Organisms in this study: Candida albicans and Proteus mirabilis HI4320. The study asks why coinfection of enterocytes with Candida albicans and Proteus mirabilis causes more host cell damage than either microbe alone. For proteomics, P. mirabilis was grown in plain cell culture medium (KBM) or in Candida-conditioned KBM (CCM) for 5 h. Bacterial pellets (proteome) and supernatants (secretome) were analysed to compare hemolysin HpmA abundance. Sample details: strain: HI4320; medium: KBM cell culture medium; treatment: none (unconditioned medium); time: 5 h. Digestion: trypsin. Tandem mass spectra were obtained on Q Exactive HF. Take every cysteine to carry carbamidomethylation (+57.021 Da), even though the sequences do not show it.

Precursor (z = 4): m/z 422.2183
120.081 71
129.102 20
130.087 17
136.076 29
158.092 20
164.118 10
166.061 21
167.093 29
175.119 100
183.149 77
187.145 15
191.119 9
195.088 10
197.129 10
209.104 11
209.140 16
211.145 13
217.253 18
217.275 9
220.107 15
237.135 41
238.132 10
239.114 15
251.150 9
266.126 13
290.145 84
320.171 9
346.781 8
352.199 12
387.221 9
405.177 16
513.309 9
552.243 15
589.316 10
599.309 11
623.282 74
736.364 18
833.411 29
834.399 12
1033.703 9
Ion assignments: 175.119 y1, 290.145 y2, 405.177 y3, 552.243 y4, 623.282 y5, 736.364 y6, 833.411 y7, 237.135 b2, 158.092 y1-NH3, 320.171 b3-H2O, 209.140 a2, 167.093 int GH-CO, 183.149 int PI-CO, 195.088 int GH, 209.104 int HA, 211.145 int PI, 239.114 int HT, 251.150 int LH, 266.126 int HAG, 352.199 int HTL, 120.081 F immonium
Putative peptide: VHTLHAGHPIAFDDR
Certainty: very high, 99%
Modified residues: none; Elemental formula: C75H112N24O21; Calculated mass: 1684.8434 Da; Backbone bonds with an ion: 8 of 14; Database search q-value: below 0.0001; Neutral mass: 1684.844 Da